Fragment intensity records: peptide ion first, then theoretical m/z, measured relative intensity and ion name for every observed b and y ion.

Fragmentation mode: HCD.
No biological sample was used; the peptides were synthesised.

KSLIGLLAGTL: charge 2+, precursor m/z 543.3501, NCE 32
BEGIN PEAKS
132.102 (100) y1
216.134 (9) b2
233.150 (66) y2
290.171 (16) y3
329.218 (19) b3
361.208 (6) y4
363.250 (7) b7++
398.768 (11) b8++
427.279 (3) b9++
442.302 (45) b4
474.292 (15) y5
477.803 (8) b10++
499.324 (16) b5
612.408 (76) b6
644.398 (6) y7
725.492 (98) b7
796.529 (81) b8
853.551 (95) b9
954.598 (56) b10
END PEAKS

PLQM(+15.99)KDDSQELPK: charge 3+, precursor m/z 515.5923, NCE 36
BEGIN PEAKS
147.113 (24) y1
211.144 (17) b2
244.166 (100) y2
339.203 (11) b3
357.250 (9) y3
365.184 (3) b6++
422.697 (4) b7++
486.238 (5) b4
486.292 (4) y4
594.764 (5) b10++
603.787 (4) y10++
614.351 (4) y5
651.306 (2) b11++
701.383 (9) y6
724.359 (5) y12++
729.360 (2) b6
816.410 (9) y7
844.387 (3) b7
931.419 (12) b8
931.437 (12) y8
1059.532 (6) y9
1188.520 (2) b10
1206.567 (2) y10
END PEAKS

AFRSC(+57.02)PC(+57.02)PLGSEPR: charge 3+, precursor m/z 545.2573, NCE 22
BEGIN PEAKS
175.119 (1) y1
219.113 (1) b2
272.172 (5) y2
273.138 (1) y5++
311.642 (1) b5++
360.168 (6) b6++
375.214 (1) b3
378.206 (32) y7++
401.214 (1) y3
440.184 (42) b7++
458.221 (1) y8++
462.246 (1) b4
488.246 (6) y4
488.710 (13) b8++
506.748 (6) y9++
545.252 (100) b9++
545.268 (100) y5
573.763 (4) b10++
617.279 (1) b11++
622.277 (12) b5
630.279 (1) y11++
658.352 (7) y6
681.800 (1) b12++
708.330 (2) y12++
719.329 (1) b6
755.405 (51) y7
781.864 (1) y13++
879.360 (17) b7
915.435 (1) y8
1012.488 (1) y9
1089.497 (1) b9
END PEAKS

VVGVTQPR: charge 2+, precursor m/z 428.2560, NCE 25
BEGIN PEAKS
175.119 (1) y1
199.144 (47) b2
251.143 (1) y4++
256.166 (12) b3
272.172 (4) y2
300.677 (1) y5++
329.188 (1) y6++
355.234 (3) b4
378.722 (10) y7++
400.230 (3) y3
456.282 (1) b5
501.278 (22) y4
584.340 (1) b6
600.346 (4) y5
657.368 (100) y6
756.436 (6) y7
END PEAKS

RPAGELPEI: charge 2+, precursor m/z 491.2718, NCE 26
BEGIN PEAKS
132.102 (18) y1
254.161 (1) b2
256.135 (1) b5++
261.145 (2) y2
312.677 (4) b6++
325.198 (1) b3
358.197 (41) y3
361.203 (15) b7++
382.220 (1) b4
425.725 (6) b8++
471.281 (2) y4
511.262 (15) b5
624.346 (100) b6
721.399 (1) b7
850.442 (46) b8
END PEAKS

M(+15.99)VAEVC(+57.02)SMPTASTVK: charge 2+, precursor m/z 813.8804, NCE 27
BEGIN PEAKS
147.113 (32) y1
247.111 (53) b2
318.148 (50) b3
347.229 (30) y3
447.191 (42) b4
703.398 (62) y7
921.471 (41) y9
1081.502 (100) y10
1180.570 (58) y11
1309.613 (53) y12
1380.650 (96) y13
END PEAKS

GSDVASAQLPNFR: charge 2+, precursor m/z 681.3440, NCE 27
BEGIN PEAKS
145.061 (2) b2
175.119 (5) y1
260.088 (40) b3
322.187 (3) y2
359.156 (23) b4
387.716 (1) y6++
423.235 (1) y7++
430.193 (20) b5
436.230 (3) y3
466.751 (1) y8++
502.270 (2) y9++
517.225 (7) b6
533.283 (100) y4
551.804 (2) y10++
588.262 (7) b7
609.317 (1) y11++
646.367 (35) y5
716.321 (5) b8
774.426 (41) y6
829.405 (10) b9
845.463 (32) y7
926.458 (1) b10
932.495 (75) y8
1003.532 (67) y9
1102.600 (3) y10
1187.569 (1) b12
1217.627 (1) y11
END PEAKS

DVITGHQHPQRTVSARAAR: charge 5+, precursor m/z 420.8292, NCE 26
BEGIN PEAKS
175.119 (1) y1
215.103 (28) b2
328.187 (2) b3
404.902 (22) y11+++
416.243 (1) y8++
429.234 (2) b4
450.588 (21) y12+++
493.275 (41) y13+++
538.961 (17) y14+++
557.968 (100) y15+++
591.651 (83) y16+++
595.315 (4) b16+++
606.850 (3) y11++
739.408 (1) y13++
END PEAKS

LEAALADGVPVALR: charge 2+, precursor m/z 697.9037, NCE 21
BEGIN PEAKS
175.119 (5) y1
243.134 (21) b2
288.203 (4) y2
314.171 (27) b3
359.240 (7) y3
385.208 (46) b4
458.309 (1) y4
498.292 (42) b5
505.803 (2) y10++
541.322 (7) y11++
555.361 (100) y5
569.329 (28) b6
576.840 (13) y12++
641.362 (2) y13++
654.430 (10) y6
684.356 (17) b7
711.451 (39) y7
741.378 (6) b8
826.478 (68) y8
840.446 (34) b9
897.515 (94) y9
1010.599 (33) y10
1036.567 (2) b11
1081.636 (12) y11
1107.604 (1) b12
1152.674 (12) y12
1220.688 (1) b13
1281.716 (1) y13
END PEAKS